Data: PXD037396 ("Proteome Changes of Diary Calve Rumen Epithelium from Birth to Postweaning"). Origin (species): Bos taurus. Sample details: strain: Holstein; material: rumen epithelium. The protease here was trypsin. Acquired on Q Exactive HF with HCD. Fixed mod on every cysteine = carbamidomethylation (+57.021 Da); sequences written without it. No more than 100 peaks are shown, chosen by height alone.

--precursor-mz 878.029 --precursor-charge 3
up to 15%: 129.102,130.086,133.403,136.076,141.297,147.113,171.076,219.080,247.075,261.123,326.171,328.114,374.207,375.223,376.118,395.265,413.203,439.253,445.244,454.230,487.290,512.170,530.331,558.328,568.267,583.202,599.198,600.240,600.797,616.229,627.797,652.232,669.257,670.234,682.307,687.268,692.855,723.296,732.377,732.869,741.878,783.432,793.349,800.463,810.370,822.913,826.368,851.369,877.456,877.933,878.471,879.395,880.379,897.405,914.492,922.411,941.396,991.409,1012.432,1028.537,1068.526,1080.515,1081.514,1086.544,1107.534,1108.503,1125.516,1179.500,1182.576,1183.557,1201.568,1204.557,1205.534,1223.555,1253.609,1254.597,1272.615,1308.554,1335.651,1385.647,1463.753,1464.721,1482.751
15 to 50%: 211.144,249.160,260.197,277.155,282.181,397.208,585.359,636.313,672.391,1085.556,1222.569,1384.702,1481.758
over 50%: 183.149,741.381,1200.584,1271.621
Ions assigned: Y immonium (136.076); a2 (219.080); b3 (376.118); b2 (247.075); y8 (922.411); y7 (851.369); y11 (1308.554); y10 (1179.500)
What it could be:
  DMEYLYGEHWEEQAQCSEATR [high]
Chemical formula: C111H158N30O41S2; Explained intensity: 3%; Backbone bonds with an ion: 6 of 20; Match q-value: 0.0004; From protein: heme oxygenase (biliverdin-producing) (HMOX2, F1MTY9); Measured neutral mass: 2631.065 Da; Residues whose order the peaks leave open: D1-M2, Y4-W10, E12-Q13, Q15-R21